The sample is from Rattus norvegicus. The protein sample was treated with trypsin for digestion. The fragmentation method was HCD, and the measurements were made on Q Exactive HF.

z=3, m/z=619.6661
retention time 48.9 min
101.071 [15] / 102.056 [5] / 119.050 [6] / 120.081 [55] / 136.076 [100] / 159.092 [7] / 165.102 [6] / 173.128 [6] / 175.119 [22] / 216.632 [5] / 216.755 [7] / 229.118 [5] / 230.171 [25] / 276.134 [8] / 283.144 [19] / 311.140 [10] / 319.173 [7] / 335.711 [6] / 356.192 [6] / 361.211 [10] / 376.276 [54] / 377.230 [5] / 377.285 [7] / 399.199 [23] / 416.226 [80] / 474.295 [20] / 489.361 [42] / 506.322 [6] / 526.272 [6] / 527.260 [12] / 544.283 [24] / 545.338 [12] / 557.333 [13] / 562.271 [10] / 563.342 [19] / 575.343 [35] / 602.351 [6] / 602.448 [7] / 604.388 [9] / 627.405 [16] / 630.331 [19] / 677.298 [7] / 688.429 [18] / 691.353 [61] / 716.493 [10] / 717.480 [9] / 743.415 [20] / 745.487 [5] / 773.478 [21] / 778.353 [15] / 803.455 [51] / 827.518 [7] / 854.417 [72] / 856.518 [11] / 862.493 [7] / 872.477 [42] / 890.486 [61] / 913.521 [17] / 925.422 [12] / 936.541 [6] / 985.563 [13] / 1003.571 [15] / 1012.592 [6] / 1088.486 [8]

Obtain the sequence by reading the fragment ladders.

The precursor ion at m/z 619.6661 carries charge 3+, so its neutral mass is 1855.976 Da.

y series, reading in from the C-terminus, initial value water plus a proton (19.018):
y1 175.119: +156.101 = R
y3 319.173: +144.054 = a gap, perhaps G + S
y4 416.226: +97.053 = P
y5 544.283: +128.057 = Q
y6 691.353: +147.070 = F
y7 854.417: +163.064 = Y
The gap from the last y ion to the whole peptide (MH+) is 1002.57, which corresponds to unidentified residues

b ladder, starting at 1.007 for a proton, read from the N-terminus:
b1 361.211: +360.204 = M with the terminal +229.16
b2 474.295: +113.084 = L/I
b3 575.343: +101.048 = T
b4 688.429: +113.086 = L/I
b5 803.455: +115.026 = D
b6 890.486: +87.031 = S
b7 1003.571: +113.085 = L/I

Result: (tmt)-MLTLDSLYFQP(144.054 Da)R, incomplete where a mass is shown. L = Leu or Ile.

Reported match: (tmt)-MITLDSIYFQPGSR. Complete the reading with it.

Gap 144.054 -> GS (144.053)
Calculated mass 1855.971 Da; observed 1855.976 Da.

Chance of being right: 0.99
Matched peaks:
101.071: Imm-Q
120.081: Imm-F
136.076: Imm-Y
175.119: y1
229.118: int. LD
230.171: tag ion
276.134: int. FQ
283.144: int. YF-CO
311.140: int. YF
319.173: y3
361.211: b1
399.199: y4-NH3
416.226: y4
474.295: b2
526.272: y5-H2O
527.260: y5-NH3
544.283: y5
557.333: b3-H2O
575.343: b3
688.429: b4
691.353: y6
803.455: b5
854.417: y7
862.493: a6
872.477: b6-H2O
890.486: b6
985.563: b7-H2O
1003.571: b7